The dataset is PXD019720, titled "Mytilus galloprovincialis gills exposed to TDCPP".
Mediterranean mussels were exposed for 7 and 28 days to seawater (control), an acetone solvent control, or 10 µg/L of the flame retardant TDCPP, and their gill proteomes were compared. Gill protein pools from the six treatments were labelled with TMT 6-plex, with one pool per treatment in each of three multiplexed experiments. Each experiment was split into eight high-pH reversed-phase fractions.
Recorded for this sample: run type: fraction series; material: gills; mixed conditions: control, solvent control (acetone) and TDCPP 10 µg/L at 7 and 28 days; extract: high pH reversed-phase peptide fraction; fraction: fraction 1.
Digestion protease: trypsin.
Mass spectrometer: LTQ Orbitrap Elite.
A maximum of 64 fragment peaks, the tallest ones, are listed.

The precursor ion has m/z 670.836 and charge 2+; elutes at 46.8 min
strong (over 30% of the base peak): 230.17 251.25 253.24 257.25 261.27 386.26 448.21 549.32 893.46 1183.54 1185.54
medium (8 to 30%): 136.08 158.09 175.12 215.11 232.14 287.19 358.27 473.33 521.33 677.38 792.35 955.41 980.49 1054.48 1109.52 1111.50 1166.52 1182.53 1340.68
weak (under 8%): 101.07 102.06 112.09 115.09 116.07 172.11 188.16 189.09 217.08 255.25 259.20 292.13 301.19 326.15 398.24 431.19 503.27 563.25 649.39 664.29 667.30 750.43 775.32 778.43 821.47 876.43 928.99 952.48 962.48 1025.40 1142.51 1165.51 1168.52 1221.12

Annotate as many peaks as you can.
- y1, 175.12
- y2, 232.14
- y4, 448.21
- y5, 563.25
- y6, 664.29
- y7, 792.35
- y8, 955.41
- y9, 1054.48
- b1, 287.19
- b2, 386.26
- b3, 549.32
- b4, 677.38
- b5, 778.43
- b6, 893.46
- b7, 980.49
- y1-NH3, 158.09
- y2-NH3, 215.11
- y4-NH3, 431.19
- y7-NH3, 775.32
- b6-NH3, 876.43
- b7-H2O, 962.48
- a1, 259.20
- a2, 358.27
- a3, 521.33
- a4, 649.39
- a5, 750.43
- Imm-Q, 101.07
- Imm-E, 102.06
- Imm-R-NH3, 112.09
- Imm-Y, 136.08
- intact tag, 230.17

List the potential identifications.
[+229.1629]-GVYQTDSEGR, secure, 99%

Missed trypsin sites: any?
None.